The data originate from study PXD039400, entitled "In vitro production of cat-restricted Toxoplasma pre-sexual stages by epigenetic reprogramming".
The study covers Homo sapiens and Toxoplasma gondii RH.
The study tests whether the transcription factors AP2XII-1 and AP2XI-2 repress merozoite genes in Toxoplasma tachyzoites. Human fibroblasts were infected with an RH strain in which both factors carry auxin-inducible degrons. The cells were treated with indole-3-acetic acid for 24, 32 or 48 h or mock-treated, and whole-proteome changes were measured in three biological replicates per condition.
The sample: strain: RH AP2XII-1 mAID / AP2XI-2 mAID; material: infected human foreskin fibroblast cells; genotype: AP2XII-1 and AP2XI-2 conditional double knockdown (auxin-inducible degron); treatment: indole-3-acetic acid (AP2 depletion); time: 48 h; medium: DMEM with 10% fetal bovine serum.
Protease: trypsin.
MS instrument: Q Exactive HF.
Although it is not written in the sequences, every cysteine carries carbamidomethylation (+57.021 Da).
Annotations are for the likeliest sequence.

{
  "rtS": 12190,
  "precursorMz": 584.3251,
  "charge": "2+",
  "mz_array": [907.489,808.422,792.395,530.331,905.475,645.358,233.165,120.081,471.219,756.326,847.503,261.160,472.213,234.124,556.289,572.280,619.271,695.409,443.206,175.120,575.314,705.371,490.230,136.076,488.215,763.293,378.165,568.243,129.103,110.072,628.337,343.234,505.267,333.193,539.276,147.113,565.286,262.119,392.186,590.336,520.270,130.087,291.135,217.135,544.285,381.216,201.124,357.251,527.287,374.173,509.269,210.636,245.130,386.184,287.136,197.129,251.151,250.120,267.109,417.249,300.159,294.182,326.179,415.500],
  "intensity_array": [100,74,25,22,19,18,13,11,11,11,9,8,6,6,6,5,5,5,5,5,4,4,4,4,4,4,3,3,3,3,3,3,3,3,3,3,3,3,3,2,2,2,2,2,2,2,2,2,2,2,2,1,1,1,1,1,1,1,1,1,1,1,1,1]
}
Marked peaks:
120.081 imm. F
136.076 imm. Y
175.120 y_1+
233.165 a_2+
261.160 b_2+
287.136 y_2-NH3+
378.165 int VYD
417.249 y_3+
505.267 int YDLI
530.331 y_4+
628.337 y_5-NH3+
645.358 y_5+
808.422 y_6+
907.489 y_7+
Assignment: FLVYDLIER
Chance of being right: 0.99
Theoretical neutral mass: 1166.6336 Da
Error: +1.8 ppm
Backbone bonds with an ion: 6 of 8
Protein's organism: Toxoplasma gondii
Precursor neutral mass: 1166.636 Da